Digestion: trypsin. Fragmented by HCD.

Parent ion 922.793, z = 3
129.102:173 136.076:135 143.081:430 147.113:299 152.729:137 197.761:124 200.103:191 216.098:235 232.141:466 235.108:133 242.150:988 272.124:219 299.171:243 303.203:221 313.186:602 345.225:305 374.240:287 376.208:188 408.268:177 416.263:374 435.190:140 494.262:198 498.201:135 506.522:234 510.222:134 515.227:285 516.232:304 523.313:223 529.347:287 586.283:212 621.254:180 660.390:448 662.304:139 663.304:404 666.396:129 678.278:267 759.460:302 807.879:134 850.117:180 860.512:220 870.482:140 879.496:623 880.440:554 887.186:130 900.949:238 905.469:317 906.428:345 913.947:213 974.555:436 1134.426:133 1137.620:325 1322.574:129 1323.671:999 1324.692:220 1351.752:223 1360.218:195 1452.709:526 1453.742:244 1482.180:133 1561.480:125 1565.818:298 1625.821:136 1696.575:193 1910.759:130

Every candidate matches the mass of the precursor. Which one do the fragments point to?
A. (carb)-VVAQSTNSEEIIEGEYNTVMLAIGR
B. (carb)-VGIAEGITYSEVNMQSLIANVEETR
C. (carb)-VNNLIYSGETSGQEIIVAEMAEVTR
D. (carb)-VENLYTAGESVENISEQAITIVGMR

The answer is A, (carb)-VVAQSTNSEEIIEGEYNTVMLAIGR.

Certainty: confident
Peak assignments:
y2 232.14
y3 345.23
y4 416.26
y5 529.35
y6 660.39
y7 759.46
y8 860.51
y9 974.56
y10 1137.62
y12 1323.67
y13 1452.71
y14 1565.82
b1 143.08
b2 242.15
b3 313.19
int AQ 200.10
int QS 216.10
int VAQ 299.17
imm(Y) 136.08